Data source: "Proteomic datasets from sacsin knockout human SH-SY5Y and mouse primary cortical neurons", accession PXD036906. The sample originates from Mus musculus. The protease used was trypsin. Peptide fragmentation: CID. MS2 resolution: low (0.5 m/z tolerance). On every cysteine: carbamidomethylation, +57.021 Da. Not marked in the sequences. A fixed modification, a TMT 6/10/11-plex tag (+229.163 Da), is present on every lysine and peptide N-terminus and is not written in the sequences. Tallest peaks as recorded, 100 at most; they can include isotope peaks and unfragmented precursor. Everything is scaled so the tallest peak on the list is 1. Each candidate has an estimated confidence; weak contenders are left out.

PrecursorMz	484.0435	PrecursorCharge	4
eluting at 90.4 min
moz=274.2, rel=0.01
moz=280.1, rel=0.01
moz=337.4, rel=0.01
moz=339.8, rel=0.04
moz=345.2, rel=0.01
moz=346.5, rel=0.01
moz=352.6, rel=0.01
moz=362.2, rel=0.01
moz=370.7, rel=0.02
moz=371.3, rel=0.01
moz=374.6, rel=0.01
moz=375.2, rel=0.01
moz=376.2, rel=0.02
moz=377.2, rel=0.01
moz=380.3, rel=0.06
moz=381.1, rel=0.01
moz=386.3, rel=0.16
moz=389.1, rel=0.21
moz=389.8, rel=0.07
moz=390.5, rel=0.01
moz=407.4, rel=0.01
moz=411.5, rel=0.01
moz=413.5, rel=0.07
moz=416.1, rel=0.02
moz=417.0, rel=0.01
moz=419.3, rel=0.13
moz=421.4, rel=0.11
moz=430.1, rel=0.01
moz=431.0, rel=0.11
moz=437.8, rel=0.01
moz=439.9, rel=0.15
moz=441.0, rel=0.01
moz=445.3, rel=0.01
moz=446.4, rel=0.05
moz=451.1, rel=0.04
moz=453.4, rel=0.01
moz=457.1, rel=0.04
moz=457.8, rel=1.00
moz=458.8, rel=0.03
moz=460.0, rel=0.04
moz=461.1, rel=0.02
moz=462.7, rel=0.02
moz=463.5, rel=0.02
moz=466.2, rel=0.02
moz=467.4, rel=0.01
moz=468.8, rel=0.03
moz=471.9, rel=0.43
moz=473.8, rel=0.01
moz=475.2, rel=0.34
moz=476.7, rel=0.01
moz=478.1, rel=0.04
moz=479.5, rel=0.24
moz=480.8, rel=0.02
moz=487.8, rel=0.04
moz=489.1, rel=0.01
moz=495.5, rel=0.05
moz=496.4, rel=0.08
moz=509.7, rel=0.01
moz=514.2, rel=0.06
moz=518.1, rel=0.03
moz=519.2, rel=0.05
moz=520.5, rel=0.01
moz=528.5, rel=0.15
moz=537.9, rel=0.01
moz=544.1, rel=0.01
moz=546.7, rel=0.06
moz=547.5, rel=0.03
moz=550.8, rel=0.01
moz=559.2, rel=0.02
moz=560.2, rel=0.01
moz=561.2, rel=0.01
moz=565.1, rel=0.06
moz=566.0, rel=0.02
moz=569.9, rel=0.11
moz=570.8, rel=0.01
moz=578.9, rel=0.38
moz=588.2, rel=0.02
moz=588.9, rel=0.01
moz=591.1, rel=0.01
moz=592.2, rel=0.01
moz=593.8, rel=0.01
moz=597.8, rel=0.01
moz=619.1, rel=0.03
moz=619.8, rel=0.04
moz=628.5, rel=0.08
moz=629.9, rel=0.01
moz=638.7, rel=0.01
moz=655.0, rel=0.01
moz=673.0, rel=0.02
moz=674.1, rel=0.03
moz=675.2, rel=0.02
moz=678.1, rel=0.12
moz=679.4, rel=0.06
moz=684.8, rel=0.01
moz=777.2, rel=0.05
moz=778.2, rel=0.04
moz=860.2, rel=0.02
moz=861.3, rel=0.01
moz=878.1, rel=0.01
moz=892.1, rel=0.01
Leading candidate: YTALVTLTTQHVK (very strong, 99%)
Formula: C83[13C]8H151N19[15N]2O24
Monoisotopic mass: 1932.1450 Da
Precursor error: -0.1 ppm
Protein's organism: Mus musculus
Neutral mass: 1932.145 Da
Stretches of unproven order: Y1-A3, T9-H11, V12-K13
Peak labels: [(386.3, "y8^3"), (389.1, "b5^2"), (419.3, "y9^3"), (421.4, "y5^2"), (431.0, "b6-H2O^2 or b6-NH3^2"), (439.9, "b6^2"), (471.9, "y6^2"), (475.2, "y2"), (479.5, "precursor-H2O^4"), (528.5, "y7^2"), (565.1, "b3"), (566.0, "b3 iso1"), (569.9, "y8-H2O^2"), (578.9, "y8^2"), (678.1, "b4"), (777.2, "b5")]